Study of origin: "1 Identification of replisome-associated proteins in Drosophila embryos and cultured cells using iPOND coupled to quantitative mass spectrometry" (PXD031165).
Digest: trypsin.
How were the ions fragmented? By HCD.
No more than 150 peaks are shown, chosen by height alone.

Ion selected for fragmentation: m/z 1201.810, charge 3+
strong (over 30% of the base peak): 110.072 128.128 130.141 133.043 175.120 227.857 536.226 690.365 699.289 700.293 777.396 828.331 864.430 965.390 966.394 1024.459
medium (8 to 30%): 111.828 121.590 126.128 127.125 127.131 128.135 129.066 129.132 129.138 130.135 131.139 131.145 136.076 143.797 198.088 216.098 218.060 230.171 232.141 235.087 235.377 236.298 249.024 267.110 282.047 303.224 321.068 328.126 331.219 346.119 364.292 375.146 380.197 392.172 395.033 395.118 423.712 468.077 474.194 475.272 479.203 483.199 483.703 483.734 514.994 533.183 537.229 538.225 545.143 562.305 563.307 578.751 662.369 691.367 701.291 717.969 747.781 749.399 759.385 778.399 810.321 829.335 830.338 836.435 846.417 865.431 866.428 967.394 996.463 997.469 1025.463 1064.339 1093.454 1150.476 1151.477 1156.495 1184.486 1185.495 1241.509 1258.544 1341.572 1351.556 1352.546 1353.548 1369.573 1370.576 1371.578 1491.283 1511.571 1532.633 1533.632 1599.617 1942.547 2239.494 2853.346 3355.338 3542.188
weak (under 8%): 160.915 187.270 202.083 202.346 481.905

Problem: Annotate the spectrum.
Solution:
699.289	y6
536.226	y5
828.331	y7
777.396	b6
690.365	b5
965.390	y8
133.043	imm C(cam)
864.430	b7
110.072	imm H
130.141	reporter
128.128	reporter
966.394	y8 isotope
1024.459	b8
700.293	y6 isotope
175.120	y1
829.335	y7 isotope
130.135	reporter
126.128	reporter
232.141	y2
1369.573	b11
136.076	imm Y
537.229	y5 isotope
230.171	intact tag
129.132	reporter
691.367	b5 isotope
701.291	y6 2nd isotope
131.145	reporter
331.219	b1
1156.495	a9
778.399	b6 isotope
1151.477	y10 isotope
131.139	reporter
267.110	HE internal
1351.556	y12
479.203	y4
1370.576	b11 isotope
562.305	b4
375.146	y3-NH3
128.135	reporter
846.417	b7-H2O
749.399	a6
1241.509	b10
392.172	y3
1025.463	b8 isotope
996.463	a8
967.394	y8 2nd isotope
483.199	y8 2+
1150.476	y10
346.119	C[+57.0215]GQ internal
759.385	b6-H2O
303.224	a1
216.098	SQ internal
563.307	b4 isotope
127.125	reporter
1341.572	a11
127.131	reporter
662.369	a5
836.435	a7
475.272	b3
1532.633	b12
538.225	y9-H2O 2+
1533.632	b12 isotope
997.469	a8 isotope
747.781	y13-NH3 2+
1184.486	b9
810.321	y7-H2O
1371.578	b11 2nd isotope
129.138	reporter
1511.571	y13
1093.454	y9
218.060	C[+57.0215]G internal
474.194	y8-H2O 2+
483.703	y8 2+ isotope
830.338	y7 2nd isotope
198.088	SQ-H2O internal
865.431	b7 isotope
321.068	C[+57.0215]C[+57.0215] internal
866.428	b7 2nd isotope
202.083	SN internal

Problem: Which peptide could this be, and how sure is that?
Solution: [+229.1629]-TGSSQSSC[+57.0215]C[+57.0215]GQYGSGGSQSC[+57.0215]SNGQHEYGSC[+57.0215]GR 0.99

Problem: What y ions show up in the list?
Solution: y1, y2, y3, y4, y5, y6, y7, y8, y9, y10, y12 and y13.